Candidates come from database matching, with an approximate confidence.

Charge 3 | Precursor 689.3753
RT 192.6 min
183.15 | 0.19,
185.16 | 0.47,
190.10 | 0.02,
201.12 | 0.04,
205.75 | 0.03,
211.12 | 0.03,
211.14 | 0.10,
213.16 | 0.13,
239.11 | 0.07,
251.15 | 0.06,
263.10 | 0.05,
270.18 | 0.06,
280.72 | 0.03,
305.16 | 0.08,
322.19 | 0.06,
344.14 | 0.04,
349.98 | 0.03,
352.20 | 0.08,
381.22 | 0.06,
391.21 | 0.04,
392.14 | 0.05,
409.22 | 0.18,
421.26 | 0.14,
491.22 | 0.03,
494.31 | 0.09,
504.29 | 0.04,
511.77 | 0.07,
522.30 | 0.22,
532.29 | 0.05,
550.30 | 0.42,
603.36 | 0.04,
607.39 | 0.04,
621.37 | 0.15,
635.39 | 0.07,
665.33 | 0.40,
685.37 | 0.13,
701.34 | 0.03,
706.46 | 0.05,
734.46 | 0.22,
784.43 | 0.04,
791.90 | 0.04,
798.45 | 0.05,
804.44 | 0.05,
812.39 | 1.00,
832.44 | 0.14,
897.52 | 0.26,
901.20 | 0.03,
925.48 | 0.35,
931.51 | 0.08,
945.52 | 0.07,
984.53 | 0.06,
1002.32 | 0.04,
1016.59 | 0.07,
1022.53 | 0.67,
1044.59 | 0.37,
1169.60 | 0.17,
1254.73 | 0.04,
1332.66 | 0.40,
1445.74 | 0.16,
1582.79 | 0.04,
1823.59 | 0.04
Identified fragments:
322.19 y2 +FR
421.26 y3 +V
550.30 y4 +E
665.33 y5 +D
812.39 y6 +F
925.48 y7 +L
1022.53 y8 +P
511.77 y8^2
1169.60 y9 +F
1332.66 y10 +Y
1445.74 y11 +I
1582.79 y12 +H
791.90 y12^2
213.16 b2 +VL
270.18 b3 +G
621.37 b6 +LTH
734.46 b7 +I
897.52 b8 +Y
1044.59 b9 +F
1254.73 b11 +PL
305.16 y2-NH3
532.29 y4-H2O
603.36 b6-H2O
185.16 a2
706.46 a7
1016.59 a9
183.15 internal PL-CO
211.12 internal TH-CO
211.14 internal PL
239.11 internal TH
251.15 internal HI
263.10 internal FD
344.14 internal DEV
352.20 internal LTH
392.14 internal FDE
409.22 internal GLTH
491.22 internal FDEV
Best match: VLGLTHIYFPLFDEVFR [confident]
Theoretical neutral mass: 2065.1037 Da; Mass error: +0.2 ppm; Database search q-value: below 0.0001; From protein: Membrane-bound lytic murein transglycosylase, putative (CT0979, Q8KDR6); Location: 171-187; Organism: Chlorobaculum tepidum; Measured neutral mass: 2065.104 Da; Order not fixed by the main ion series: V1-L2, L4-T5, F16-R17

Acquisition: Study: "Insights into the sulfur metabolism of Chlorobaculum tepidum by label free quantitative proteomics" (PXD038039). The sample was prepared from Chlorobaculum tepidum TLS. Sample details: material: whole cell lysate; time: 20 hours post incubation. Proteins were digested with trypsin. Fragmentation technique: HCD.